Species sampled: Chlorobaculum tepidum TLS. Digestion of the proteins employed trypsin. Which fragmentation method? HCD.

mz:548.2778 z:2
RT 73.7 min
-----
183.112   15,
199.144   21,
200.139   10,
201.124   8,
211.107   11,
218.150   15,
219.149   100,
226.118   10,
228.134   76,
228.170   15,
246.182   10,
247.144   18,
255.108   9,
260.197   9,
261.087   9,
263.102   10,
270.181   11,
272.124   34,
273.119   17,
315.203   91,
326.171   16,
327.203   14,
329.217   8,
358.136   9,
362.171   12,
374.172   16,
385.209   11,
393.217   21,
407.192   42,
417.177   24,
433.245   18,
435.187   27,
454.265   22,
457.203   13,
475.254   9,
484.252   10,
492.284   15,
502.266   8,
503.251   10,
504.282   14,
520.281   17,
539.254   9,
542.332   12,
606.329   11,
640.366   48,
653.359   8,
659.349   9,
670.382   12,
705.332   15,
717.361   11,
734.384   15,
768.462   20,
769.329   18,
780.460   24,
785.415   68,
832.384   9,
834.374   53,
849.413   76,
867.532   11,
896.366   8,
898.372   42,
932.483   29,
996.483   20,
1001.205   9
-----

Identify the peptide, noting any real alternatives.
- VFDQNVM(ox)VK: 99%

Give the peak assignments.
a(2) = 219.149 | y(7) = 849.413 | y(7)-CH4SO = 785.415 | y(8)-CH4SO = 932.483 | y(3) = 393.217 | y(8) = 996.483 | b(2) = 247.144 | y(2)-H2O = 228.170 | y(4) = 492.284 | y(6) = 734.384 | internal DQNV = 457.203 | y(5)-CH4SO = 542.332 | b(3) = 362.171 | y(5) = 606.329 | y(6)-NH3 = 717.361 | y(2) = 246.182 | internal DQN = 358.136 | y(4)-NH3 = 475.254 | y(7)-NH3 = 832.384 | y(3)-CH4SO = 329.217

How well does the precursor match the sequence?
Referenced to the computed m/z of 548.2788, the error is -1.8 ppm.

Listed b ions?
b2 and b3.

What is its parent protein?
Rubredoxin:oxygen oxidoreductase, putative (CT2285, Q8KA83), residues 367 to 375.

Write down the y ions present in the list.
y2, y3, y4, y5, y6, y7 and y8.